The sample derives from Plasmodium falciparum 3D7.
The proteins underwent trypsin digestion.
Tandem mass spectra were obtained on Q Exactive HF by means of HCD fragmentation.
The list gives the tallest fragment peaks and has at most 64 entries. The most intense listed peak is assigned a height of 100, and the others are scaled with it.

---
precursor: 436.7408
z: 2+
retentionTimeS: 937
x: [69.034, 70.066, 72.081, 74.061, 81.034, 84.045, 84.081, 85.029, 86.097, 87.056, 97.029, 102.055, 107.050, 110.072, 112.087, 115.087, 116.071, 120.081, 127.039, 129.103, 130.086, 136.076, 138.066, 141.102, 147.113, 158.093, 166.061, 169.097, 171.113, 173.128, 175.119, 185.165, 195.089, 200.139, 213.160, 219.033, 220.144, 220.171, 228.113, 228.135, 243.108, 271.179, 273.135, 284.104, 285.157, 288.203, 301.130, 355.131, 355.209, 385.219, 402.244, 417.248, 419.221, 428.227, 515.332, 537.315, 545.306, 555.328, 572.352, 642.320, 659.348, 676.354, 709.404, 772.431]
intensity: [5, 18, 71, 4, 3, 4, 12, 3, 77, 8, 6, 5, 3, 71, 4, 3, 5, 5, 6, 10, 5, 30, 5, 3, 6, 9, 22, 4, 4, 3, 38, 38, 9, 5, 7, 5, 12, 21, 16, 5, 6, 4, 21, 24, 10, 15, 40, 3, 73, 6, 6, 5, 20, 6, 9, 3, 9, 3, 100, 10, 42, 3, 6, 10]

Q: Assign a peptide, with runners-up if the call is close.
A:
* YHGINIR, probability 99%

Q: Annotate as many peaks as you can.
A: y5 (572.352); imm. L/I (86.097); y6++ (355.209); imm. H (110.072); b2 (301.130); y1 (175.119); imm. Y (136.076); a2 (273.135); y2 (288.203); int GIN (285.157); y1-NH3 (158.093); y4 (515.332); int HG (195.089); imm. N (87.056); y3-NH3 (385.219); y6 (709.404); y3 (402.244); prec-NH3++ (428.227); int IN-CO (200.139); int IN (228.135); imm. R-NH3 (112.087); int GI (171.113); y2-NH3 (271.179); y5-NH3 (555.328)

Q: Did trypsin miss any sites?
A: No.